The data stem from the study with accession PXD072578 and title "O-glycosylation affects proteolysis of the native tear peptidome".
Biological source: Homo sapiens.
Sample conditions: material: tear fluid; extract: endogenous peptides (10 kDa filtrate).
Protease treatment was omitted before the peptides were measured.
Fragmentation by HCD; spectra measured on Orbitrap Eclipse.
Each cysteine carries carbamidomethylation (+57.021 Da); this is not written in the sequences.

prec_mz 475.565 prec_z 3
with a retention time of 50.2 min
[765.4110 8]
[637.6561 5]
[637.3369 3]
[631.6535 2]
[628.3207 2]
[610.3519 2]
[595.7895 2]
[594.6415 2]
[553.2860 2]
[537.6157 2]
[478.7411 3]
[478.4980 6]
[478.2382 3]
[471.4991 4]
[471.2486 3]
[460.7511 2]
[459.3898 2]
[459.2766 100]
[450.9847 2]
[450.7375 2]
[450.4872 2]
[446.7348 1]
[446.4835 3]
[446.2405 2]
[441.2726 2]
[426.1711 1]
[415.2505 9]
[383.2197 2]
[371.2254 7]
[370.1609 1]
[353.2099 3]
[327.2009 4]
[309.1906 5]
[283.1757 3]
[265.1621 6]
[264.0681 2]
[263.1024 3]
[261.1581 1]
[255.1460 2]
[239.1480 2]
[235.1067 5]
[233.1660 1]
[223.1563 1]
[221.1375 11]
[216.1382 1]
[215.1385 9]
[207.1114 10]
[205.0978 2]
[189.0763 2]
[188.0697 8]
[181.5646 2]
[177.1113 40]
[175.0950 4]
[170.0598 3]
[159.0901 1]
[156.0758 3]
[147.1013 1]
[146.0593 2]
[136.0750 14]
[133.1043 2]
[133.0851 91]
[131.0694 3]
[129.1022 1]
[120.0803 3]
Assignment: AYDFYPGKIDVH [0.80]
Neutral mass: 1423.673 Da
What each peak is: 120.0803 [imm(F)] | 136.0750 [imm(Y)] | 156.0758 [y1] | 207.1114 [a2] | 235.1067 [b2] | 255.1460 [y2] | 383.2197 [y7^2] | 595.7895 [y10^2] | 765.4110 [y7]